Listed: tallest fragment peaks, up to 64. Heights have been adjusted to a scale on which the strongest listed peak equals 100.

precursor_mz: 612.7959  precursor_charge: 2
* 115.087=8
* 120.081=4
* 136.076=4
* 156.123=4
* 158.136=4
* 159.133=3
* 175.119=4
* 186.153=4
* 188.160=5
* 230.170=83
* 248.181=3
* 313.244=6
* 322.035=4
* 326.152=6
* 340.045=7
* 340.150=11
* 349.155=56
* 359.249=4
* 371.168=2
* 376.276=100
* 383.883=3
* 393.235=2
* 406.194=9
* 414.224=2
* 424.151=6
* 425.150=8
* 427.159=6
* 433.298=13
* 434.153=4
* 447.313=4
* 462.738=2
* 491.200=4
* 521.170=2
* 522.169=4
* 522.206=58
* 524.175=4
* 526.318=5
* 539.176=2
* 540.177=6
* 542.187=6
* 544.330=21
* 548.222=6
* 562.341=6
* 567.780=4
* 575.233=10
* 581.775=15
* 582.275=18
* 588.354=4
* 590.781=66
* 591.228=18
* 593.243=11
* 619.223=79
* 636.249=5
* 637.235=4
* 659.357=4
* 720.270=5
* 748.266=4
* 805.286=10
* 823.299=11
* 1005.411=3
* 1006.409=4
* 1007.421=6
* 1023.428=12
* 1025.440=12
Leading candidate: [Acetyl]-M[Oxidation]PNM[Oxidation]AETK[TMT6plex]
Confidence: leaning, 80%
Other contenders: none of these (doubtful, 20%)
Neutral mass: 1223.577 Da
Annotated peaks:
230.170,cleaved tag
359.249,y1-17
376.276,y1
588.354,y3-18
591.228,a5
619.223,b5
720.270,a6
748.266,b6

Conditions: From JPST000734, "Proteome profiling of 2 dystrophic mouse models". Sample: Mus musculus. Recorded for this sample: strain: C57BL/6 background; material: tibialis anterior muscle; health: mixed: healthy and Duchenne muscular dystrophy models; time: 80 weeks of age; multiplexed genotypes: wild type, mdx, mdx52 (3 mice each); fraction: IEF fraction 17. Proteins were digested with trypsin. Acquisition details: instrument Q Exactive, fragmentation HCD.